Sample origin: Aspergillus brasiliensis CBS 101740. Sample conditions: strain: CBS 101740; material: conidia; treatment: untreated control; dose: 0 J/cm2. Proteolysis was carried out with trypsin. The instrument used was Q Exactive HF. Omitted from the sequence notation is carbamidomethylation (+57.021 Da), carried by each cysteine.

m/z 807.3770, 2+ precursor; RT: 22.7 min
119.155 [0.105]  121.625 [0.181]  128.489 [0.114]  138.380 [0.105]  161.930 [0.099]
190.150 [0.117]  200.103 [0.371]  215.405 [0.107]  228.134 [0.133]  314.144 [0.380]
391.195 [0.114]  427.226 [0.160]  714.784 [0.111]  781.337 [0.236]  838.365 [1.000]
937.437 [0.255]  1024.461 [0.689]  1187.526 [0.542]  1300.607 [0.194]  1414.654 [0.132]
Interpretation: AQNLYSVGGGSSGSSSR
Estimated confidence: 0.90
Runners-up: none in contention
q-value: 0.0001
Stretches of unproven order: A1-Q2, G9-R17
Ion assignments:
y10: 838.365
y12: 1024.461
y13: 1187.526
b3: 314.144
b2: 200.103
y11: 937.437
y9: 781.337
y14: 1300.607
b4: 427.226
int(NL): 228.134
y15: 1414.654
int(NLY): 391.195